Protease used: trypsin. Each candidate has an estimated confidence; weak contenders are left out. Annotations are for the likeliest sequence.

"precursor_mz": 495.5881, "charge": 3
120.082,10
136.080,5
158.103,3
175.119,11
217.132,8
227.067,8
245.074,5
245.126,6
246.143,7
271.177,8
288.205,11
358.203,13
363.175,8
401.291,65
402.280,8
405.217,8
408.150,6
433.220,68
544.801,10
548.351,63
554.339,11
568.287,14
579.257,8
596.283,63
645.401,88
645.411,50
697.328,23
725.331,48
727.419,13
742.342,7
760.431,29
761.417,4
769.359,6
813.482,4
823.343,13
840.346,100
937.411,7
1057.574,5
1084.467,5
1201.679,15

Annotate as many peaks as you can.
175.12 is y1 +R | 288.21 is y2 +I | 401.29 is y3 +L | 548.35 is y4 +F | 645.41 is y5 +P | 760.43 is y6 +D | 433.22 is b3 +RFE | 596.28 is b4 +Y | 725.33 is b5 +E | 840.35 is b6 +D | 937.41 is b7 +P | 1084.47 is b8 +F | 271.18 is y2-NH3 | 579.26 is b4-NH3 | 405.22 is a3 | 568.29 is a4 | 697.33 is a5 | 120.08 is imm F

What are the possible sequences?
RFEYEDPFLIR
Certainty: 99%

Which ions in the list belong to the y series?
y1, y2, y3, y4, y5 and y6.

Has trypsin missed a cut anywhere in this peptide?
After R1; 1 in total.

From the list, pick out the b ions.
b3, b4, b5, b6, b7 and b8.

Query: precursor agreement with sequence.
The mass error is -2.3 ppm, as the calculated m/z is 495.5893.